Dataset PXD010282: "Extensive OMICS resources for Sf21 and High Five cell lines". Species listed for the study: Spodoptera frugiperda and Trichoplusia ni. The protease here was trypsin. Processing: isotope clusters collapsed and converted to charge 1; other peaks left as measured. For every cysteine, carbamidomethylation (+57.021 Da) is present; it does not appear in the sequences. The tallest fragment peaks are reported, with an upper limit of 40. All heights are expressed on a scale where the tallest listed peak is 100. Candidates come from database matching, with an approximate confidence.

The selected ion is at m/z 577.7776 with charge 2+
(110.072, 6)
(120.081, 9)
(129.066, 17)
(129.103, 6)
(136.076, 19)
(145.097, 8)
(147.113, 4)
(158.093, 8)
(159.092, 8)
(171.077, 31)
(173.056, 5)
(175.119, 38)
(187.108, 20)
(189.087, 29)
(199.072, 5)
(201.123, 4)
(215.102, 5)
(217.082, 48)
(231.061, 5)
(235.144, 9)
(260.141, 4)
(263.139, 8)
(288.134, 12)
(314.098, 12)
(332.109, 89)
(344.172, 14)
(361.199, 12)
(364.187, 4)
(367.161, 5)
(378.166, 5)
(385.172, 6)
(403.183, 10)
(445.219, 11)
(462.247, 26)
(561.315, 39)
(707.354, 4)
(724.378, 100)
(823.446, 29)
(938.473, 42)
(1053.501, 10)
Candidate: TDDVYVTWR
Probability: 0.99
Monoisotopic mass: 1153.5404 Da
Error: +0.2 ppm
Neutral mass: 1153.541 Da
Order not fixed by the main ion series: none
Peak labels: y1 = 175.119; y2 = 361.199; y3 = 462.247; y4 = 561.315; y5 = 724.378; y6 = 823.446; y7 = 938.473; y8 = 1053.501; b2 = 217.082; b3 = 332.109; y1-NH3 = 158.093; y2-NH3 = 344.172; y3-NH3 = 445.219; y5-NH3 = 707.354; b2-H2O = 199.072; b3-H2O = 314.098; a2 = 189.087; internal DV-CO = 187.108; internal VT = 201.123; internal DV = 215.102; internal DD = 231.061; internal VY-CO = 235.144; internal TW-CO = 260.141; internal VY = 263.139; internal TW = 288.134; internal YVT = 364.187; internal DVY = 378.166; imm Y = 136.076; imm W = 159.092